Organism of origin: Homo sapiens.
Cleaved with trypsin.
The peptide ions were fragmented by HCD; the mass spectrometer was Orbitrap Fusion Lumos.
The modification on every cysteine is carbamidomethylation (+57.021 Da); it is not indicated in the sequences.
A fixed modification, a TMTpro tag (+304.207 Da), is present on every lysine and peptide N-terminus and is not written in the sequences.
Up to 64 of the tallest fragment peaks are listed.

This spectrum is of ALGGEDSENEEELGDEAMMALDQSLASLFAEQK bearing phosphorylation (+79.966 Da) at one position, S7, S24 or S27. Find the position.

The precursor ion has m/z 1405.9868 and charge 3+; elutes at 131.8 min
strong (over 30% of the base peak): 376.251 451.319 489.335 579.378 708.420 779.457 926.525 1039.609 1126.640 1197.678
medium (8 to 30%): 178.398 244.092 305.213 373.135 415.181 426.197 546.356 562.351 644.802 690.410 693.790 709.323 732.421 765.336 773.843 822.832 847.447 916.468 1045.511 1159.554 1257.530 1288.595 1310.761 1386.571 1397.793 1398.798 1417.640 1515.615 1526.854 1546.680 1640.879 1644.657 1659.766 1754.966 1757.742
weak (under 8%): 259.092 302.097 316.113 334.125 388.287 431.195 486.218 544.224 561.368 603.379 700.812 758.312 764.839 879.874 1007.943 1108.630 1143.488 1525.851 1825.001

The fragment evidence, b10 at 1386.571, y12 at 1640.879 and b12 at 1644.657, agrees with S7 but not with S24. The signal assigned to y7 at 1126.640, y8 at 1197.678 and b12 at 1644.657 is compatible with S7 and not with S27. The site is S7, and the peptide is written ALGGEDS(+79.97)ENEEELGDEAMMALDQSLASLFAEQK.

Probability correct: 99%
Peak annotations: 244.092 [int EN]; 259.092 [int EE]; 302.097 [int GED]; 305.213 [whole tag]; 316.113 [int DEA]; 334.125 [int AMM]; 373.135 [int ENE]; 376.251 [b1]; 415.181 [int ELGD]; 431.195 [int MALD]; 451.319 [y1]; 489.335 [b2]; 546.356 [b3]; 561.368 [y2-H2O]; 562.351 [y2-NH3]; 579.378 [y2]; 603.379 [b4]; 690.410 [y3-H2O]; 708.420 [y3]; 732.421 [b5]; 779.457 [y4]; 847.447 [b6]; 916.468 [b7-H3PO4]; 926.525 [y5]; 1039.609 [y6]; 1045.511 [b8-H3PO4]; 1108.630 [y7-H2O]; 1126.640 [y7]; 1143.488 [b8]; 1159.554 [b9-H3PO4]; 1197.678 [y8]; 1257.530 [b9]; 1288.595 [b10-H3PO4]; 1310.761 [y9]; 1386.571 [b10]; 1397.793 [y10]; 1398.798 [y10 13C]; 1417.640 [b11-H3PO4]; 1515.615 [b11]; 1525.851 [y11]; 1526.854 [y11 13C]; 1546.680 [b12-H3PO4]; 1640.879 [y12]; 1644.657 [b12]; 1659.766 [b13-H3PO4]; 1757.742 [b13]; 1825.001 [y14]